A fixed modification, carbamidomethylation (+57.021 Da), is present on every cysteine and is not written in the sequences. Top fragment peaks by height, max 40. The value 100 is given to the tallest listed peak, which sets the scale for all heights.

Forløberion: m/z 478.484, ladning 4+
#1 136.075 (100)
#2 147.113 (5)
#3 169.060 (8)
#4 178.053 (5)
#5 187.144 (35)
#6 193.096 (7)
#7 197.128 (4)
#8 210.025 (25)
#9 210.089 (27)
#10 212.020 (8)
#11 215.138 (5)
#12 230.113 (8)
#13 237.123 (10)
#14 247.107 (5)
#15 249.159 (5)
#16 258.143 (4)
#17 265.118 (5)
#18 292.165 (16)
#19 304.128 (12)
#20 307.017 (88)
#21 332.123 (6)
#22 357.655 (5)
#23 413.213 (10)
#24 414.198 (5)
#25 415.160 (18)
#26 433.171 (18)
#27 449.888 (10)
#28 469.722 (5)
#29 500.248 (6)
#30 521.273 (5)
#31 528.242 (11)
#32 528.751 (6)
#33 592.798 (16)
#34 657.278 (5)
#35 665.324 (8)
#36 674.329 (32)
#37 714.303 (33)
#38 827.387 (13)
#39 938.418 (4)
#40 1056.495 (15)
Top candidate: EGYTIYKTQLGEDHEK
ID confidence: confident
Alternative assignments: none found
Modified residues: none
Chemical formula: C84H127N21O30
Calculated mass: 1909.9058 Da
Explained intensity: 66%
Measured neutral mass: 1909.907 Da
What each peak is:
| m/z | ion |
|---|---|
| 147.113 | y1 |
| 413.213 | y3 |
| 528.242 | y4 |
| 657.278 | y5 |
| 714.303 | y6 |
| 357.655 | y6 2+ |
| 827.387 | y7 |
| 414.198 | y7 2+ |
| 1056.495 | y9 |
| 528.751 | y9 2+ |
| 592.798 | y10 2+ |
| 674.329 | y11 2+ |
| 449.888 | y11 3+ |
| 258.143 | y2-H2O |
| 938.418 | y8-NH3 |
| 665.324 | y11-H2O 2+ |
| 169.060 | b2-H2O |
| 332.123 | b3-H2O |
| 433.171 | b4-H2O |
| 187.144 | internal TI-CO |
| 197.128 | internal TI-H2O |
| 215.138 | internal TI |
| 230.113 | internal TQ |
| 237.123 | internal YT-CO |
| 247.107 | internal YT-H2O |
| 265.118 | internal YT |
| 292.165 | internal YK |
| 521.273 | internal YKTQ |
| 136.075 | Imm-Y |

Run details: The study's record names Homo sapiens and Mus musculus. The proteins had been digested by trypsin. Measured on Q Exactive.